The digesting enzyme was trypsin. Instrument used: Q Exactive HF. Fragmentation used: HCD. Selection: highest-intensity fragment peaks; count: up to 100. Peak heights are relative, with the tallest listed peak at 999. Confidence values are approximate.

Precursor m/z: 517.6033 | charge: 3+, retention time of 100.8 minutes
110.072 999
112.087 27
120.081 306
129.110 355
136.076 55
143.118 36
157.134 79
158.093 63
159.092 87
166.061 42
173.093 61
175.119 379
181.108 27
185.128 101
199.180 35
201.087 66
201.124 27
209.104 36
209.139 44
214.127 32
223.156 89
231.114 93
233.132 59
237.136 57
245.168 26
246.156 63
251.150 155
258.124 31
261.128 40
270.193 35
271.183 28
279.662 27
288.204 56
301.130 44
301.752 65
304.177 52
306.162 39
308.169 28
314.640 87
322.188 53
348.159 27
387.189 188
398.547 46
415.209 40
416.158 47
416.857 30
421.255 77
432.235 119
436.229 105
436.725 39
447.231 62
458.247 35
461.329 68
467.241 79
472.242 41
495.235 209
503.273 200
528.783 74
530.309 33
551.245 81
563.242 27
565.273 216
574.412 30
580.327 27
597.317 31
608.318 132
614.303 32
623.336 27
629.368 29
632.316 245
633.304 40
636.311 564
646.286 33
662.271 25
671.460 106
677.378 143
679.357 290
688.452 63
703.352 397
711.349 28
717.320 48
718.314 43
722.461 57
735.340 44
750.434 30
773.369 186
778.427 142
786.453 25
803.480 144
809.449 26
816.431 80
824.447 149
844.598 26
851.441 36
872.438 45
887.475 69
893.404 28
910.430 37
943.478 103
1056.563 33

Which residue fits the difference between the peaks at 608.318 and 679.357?
The interval measures 71.039 and matches alanine (A), residue mass 71.037.

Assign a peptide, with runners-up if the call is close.
(pyro)-QFVHLAVHAENFR
Probability: 99%
Alternative assignments: none

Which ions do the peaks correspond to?
- 110.07: Imm-H
- 112.09: Imm-R-NH3
- 120.08: Imm-F
- 157.13: int(LA-CO)
- 158.09: y1-NH3
- 173.09: int(AE-CO)
- 175.12: y1
- 181.11: int(HA-CO)
- 185.13: int(LA)
- 201.09: int(AE)
- 209.10: int(HA)
- 209.14: int(VH-CO)
- 223.16: int(HL-CO)
- 231.11: a2
- 237.14: int(VH)
- 251.15: int(HL)
- 304.18: y2-H2O
- 308.17: int(AVH)
- 322.19: y2
- 387.19: y6++
- 398.55: y10+++
- 421.26: int(VHLA)
- 436.23: y3
- 436.73: y7++
- 458.25: b8++
- 467.24: a4
- 472.24: y8++
- 495.24: b4
- 528.78: y9++
- 565.27: y4
- 580.33: a5
- 597.32: y10++
- 608.32: b5
- 636.31: y5
- 679.36: b6
- 750.43: a7
- 773.37: y6
- 778.43: b7
- 872.44: y7
- 943.48: y8
- 1056.56: y9